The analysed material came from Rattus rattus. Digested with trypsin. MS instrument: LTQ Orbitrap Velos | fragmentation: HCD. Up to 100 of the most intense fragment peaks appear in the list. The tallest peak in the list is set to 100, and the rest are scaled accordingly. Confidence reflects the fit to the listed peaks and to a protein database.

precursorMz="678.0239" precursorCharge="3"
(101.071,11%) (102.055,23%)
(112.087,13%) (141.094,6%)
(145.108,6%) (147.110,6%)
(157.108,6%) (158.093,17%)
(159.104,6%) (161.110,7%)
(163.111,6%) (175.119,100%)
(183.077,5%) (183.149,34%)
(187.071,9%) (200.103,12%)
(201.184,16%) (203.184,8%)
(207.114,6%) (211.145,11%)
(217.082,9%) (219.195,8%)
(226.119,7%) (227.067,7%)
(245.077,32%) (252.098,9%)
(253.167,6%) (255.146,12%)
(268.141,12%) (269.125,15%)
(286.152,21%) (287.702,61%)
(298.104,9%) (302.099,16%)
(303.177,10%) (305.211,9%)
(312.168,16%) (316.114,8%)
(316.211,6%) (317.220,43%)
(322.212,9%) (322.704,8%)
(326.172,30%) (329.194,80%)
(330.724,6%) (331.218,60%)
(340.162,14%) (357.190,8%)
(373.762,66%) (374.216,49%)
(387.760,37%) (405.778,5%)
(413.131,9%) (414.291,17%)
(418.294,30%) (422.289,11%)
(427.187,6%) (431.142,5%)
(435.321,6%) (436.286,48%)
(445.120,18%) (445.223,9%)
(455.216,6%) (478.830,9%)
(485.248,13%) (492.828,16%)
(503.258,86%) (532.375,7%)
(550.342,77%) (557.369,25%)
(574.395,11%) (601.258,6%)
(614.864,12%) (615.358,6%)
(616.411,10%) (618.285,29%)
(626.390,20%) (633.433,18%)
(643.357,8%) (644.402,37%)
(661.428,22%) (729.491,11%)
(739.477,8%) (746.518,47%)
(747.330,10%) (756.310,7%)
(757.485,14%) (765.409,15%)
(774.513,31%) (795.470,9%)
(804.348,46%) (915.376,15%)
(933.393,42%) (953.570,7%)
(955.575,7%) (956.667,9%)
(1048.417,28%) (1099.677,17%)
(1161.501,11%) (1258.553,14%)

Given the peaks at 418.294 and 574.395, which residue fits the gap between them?
The difference is 156.101, which corresponds to arginine (R), residue mass 156.101.

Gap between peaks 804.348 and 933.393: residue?
The gap amounts to 129.045; the matching residue is glutamate (E) at residue mass 129.043.

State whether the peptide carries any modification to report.
Yes. Modification list: an iTRAQ 8-plex tag on the N-terminus.

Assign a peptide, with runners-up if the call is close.
[iTRAQ8plex]-LRSIPLDEGEDEAQR 99%

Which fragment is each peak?
175.119 = y1, 503.258 = y4, 550.342 = b7²⁺, 287.702 = b2²⁺, 331.218 = b3²⁺, 374.216 = y3, 436.286 = b5²⁺, 746.518 = a4, 804.348 = y7, 933.393 = y8, 644.402 = b3-NH3, 387.760 = b4²⁺, 183.149 = internal IP-CO, 245.077 = internal DE, 774.513 = b4, 326.172 = internal PLD, 418.294 = b1, 618.285 = y5, 1048.417 = y9, 557.369 = b2-NH3, 102.055 = Imm-E, 661.428 = b3, 286.152 = y2-NH3, 633.433 = a3, 158.093 = y1-NH3, 1099.677 = b7, 492.828 = b6²⁺, 302.099 = internal DEG, 915.376 = y8-H2O, 765.409 = b11²⁺, 1258.553 = y11, 757.485 = b4-NH3, 112.087 = Imm-R-NH3, 485.248 = y4-H2O, 614.864 = b8²⁺, 200.103 = internal AQ, 1161.501 = y10, 101.071 = Imm-Q, 211.145 = internal IP, 574.395 = b2, 303.177 = y2, 747.330 = y6, 187.071 = internal EG, 217.082 = internal DE-CO, 322.212 = b3-H2O²⁺, 305.211 = tag ion, 298.104 = internal EGE-H2O, 316.114 = internal EGE, 357.190 = y3-NH3, 322.704 = b3-NH3²⁺, 227.067 = internal DE-H2O, 601.258 = y5-NH3, 455.216 = internal PLDE, 615.358 = b8²⁺ 13C, 157.108 = y1-H2O, 431.142 = internal DEGE

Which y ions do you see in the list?
y1, y2, y3, y4, y5, y6, y7, y8, y9, y10 and y11.

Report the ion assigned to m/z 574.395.
What appears at m/z 574.395 is b2, namely the first 2 residues (LR), charge 1+.

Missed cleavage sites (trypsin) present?
Missed cleavages: 1; C-terminal to R2.